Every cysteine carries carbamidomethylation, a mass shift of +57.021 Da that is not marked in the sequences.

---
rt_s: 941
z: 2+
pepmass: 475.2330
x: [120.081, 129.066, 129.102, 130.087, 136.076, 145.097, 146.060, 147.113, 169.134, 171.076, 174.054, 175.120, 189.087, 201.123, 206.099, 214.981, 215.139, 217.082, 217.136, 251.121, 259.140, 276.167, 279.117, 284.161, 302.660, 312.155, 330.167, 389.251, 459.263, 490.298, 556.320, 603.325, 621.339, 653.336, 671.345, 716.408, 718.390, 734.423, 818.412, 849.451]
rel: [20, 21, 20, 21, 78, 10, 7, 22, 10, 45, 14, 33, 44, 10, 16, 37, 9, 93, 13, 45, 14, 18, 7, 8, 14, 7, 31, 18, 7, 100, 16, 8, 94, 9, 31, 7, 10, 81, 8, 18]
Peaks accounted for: 251.121 -> a2 | 175.120 -> y1 | 671.345 -> y6 | 120.081 -> F immonium | 556.320 -> y5 | 653.336 -> y6-H2O | 818.412 -> y7 | 459.263 -> y4 | 279.117 -> b2
Possible identities:
1. MFS[Formyl]PGNLR: 75%
Observed mass: 948.451 Da

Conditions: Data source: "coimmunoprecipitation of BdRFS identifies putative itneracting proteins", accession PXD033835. Organism of origin: Brachypodium distachyon. Co-IP eluates run briefly on 12.5% SDS-PAGE, excised as single band, reduced, alkylated, in-gel trypsin digested; nanoLC on C18 PepMap 25 cm, 30 min gradient; Q Exactive HF-X top-15 DDA with HCD. Experimental condition: material: leaf; health: healthy; extract: co-immunoprecipitation eluate, in-gel trypsin digest. Proteins were proteolysed with trypsin. Fragmentation mode: HCD.